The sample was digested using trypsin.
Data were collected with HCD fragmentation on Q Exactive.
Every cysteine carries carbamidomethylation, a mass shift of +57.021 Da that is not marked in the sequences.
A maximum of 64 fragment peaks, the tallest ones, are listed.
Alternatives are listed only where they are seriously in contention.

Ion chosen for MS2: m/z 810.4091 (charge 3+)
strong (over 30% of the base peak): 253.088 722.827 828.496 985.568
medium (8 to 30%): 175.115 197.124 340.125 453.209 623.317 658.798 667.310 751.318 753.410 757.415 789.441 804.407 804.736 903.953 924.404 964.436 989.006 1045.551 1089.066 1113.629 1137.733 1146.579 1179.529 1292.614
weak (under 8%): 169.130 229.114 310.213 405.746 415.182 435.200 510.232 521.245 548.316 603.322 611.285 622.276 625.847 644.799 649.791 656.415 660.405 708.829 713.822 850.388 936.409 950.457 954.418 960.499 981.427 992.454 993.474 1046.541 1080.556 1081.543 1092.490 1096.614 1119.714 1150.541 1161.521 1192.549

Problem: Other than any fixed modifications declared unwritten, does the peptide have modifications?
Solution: No modifications to list.

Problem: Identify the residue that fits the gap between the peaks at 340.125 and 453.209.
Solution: Delta = 113.084; match: leucine or isoleucine (L/I) (residue mass 113.084).

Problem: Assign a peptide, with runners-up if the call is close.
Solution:
* HDSIGLGEDGPTHQPVETIASLR: confident

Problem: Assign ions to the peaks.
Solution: 340.13 is b3, 415.18 is internal LGED, 435.20 is b4-H2O, 453.21 is b4, 510.23 is b5, 548.32 is y10-H2O 2+, 623.32 is b6, 625.85 is y11 2+, 649.79 is b13-H2O 2+, 658.80 is b13 2+, 660.41 is y6, 713.82 is b14-H2O 2+, 722.83 is b14 2+, 753.41 is y14 2+, 789.44 is y7, 804.41 is parent-H2O 3+, 804.74 is parent-NH3 3+, 903.95 is y17 2+, 924.40 is b9, 960.50 is y18 2+, 981.43 is b10, 985.57 is y9, 989.01 is y19 2+, 1045.55 is y20 2+, 1080.56 is y21-NH3 2+, 1089.07 is y21 2+, 1113.63 is y10, 1146.58 is y22 2+, 1161.52 is b12-H2O, 1179.53 is b12

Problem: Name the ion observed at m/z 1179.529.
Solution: m/z 1179.529, ion b12, the first 12 residues (HDSIGLGEDGPT), charge 1+.

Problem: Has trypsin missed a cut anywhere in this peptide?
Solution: No missed sites.

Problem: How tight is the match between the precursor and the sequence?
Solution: From the calculated m/z, 810.4067, an error of +3.0 ppm follows.

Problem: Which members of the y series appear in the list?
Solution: y6, y7, y9, y10, y11, y14, y17, y18, y19, y20, y21 and y22.